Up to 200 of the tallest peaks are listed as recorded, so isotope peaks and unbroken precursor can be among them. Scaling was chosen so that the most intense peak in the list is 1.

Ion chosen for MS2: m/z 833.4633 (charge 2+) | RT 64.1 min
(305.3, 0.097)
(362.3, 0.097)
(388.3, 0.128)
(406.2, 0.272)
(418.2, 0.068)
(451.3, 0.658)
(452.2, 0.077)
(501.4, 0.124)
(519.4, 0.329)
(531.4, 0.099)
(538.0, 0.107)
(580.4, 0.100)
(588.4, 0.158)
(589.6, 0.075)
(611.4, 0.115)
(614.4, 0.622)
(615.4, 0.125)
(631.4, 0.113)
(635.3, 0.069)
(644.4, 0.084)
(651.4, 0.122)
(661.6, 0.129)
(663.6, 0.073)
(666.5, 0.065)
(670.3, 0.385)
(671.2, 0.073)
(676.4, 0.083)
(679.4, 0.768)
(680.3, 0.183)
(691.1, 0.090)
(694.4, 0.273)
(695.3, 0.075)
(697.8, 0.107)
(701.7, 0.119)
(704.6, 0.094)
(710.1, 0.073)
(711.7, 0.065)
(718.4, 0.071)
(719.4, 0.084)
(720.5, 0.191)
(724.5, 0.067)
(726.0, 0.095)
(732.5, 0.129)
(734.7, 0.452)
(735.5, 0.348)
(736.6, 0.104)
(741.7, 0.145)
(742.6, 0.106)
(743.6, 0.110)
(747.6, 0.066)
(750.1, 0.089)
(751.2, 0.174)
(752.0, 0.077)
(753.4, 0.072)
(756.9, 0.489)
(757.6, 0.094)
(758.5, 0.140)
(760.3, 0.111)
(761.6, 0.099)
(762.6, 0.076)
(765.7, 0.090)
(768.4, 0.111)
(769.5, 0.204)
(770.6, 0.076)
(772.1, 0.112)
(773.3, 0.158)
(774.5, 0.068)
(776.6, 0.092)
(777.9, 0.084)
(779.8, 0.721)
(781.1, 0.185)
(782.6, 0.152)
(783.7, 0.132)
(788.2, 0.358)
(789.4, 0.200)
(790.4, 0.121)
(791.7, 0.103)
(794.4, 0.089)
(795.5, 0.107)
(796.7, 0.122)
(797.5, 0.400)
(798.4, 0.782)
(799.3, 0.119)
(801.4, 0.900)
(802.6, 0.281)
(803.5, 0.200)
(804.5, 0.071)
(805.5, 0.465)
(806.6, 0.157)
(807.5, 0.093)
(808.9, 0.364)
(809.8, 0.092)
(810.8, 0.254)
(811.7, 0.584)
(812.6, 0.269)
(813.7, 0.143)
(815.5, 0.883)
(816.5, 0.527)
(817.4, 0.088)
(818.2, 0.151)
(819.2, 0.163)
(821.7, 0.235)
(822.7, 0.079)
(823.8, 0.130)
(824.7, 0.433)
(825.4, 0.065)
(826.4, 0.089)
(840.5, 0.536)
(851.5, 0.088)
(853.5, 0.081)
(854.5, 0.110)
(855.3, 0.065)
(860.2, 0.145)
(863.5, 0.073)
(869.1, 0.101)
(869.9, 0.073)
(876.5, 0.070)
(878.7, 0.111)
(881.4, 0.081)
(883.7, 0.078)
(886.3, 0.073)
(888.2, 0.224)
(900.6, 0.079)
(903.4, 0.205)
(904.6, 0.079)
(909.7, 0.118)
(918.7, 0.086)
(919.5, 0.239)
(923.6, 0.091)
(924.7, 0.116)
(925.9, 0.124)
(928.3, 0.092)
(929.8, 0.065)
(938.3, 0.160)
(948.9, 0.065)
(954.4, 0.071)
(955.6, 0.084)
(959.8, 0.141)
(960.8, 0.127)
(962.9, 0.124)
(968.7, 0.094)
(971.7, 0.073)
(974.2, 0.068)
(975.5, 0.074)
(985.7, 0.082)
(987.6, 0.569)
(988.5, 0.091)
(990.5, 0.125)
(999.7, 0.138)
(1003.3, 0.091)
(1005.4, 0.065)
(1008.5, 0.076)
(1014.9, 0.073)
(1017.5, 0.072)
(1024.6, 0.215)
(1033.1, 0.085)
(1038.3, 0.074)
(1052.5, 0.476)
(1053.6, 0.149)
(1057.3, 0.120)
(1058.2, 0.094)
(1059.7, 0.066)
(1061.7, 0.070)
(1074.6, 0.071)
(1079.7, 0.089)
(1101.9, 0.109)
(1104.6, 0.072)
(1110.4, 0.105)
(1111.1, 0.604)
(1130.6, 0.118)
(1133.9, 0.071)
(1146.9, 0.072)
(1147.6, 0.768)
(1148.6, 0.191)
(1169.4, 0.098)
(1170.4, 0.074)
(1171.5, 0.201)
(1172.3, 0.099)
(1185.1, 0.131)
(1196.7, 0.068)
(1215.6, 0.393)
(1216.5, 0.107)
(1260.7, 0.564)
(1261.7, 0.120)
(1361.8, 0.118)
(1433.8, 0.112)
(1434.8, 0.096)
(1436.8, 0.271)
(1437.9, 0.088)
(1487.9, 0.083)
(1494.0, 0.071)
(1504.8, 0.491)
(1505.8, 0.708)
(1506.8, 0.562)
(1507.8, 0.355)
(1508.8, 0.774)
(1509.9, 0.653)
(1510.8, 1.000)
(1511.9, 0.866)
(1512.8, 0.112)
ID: (+304.21)-TIC(+57.02)FPEYK(+304.21) (prob. 0.99)
Formula: C65[13C]14H122N12[15N]4O20S
Calculated mass: 1664.9093 Da
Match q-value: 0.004
Specificity: one end was not made by the enzyme
Fragment matches:
406.2 b1
451.3 y1
452.2 y1 iso1
501.4 b2-H2O
519.4 b2
614.4 y2
615.4 y2 iso1
651.4 a3
679.4 b3
680.3 b3 iso1
743.6 y3
824.7 parent-H2O²⁺
826.4 b4
840.5 y4
987.6 y5
988.5 y5 iso1
1052.5 b6
1053.6 b6 iso1
1130.6 y6-NH3
1147.6 y6
1148.6 y6 iso1
1215.6 b7
1216.5 b7 iso1
1260.7 y7
1261.7 y7 iso1

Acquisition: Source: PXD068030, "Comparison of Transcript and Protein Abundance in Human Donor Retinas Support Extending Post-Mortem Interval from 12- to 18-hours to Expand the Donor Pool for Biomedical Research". Source species: Homo sapiens. The sample: material: retina (macular punch inferior to fovea); mixed in multiplex: post-mortem interval 12 h and 18 h, 7 donors; fraction: high pH fraction 30% acetonitrile. The protein sample was treated with trypsin for digestion. Setup: Orbitrap Eclipse, CID. Fragments were measured at unit resolution, so match them within 0.5 m/z.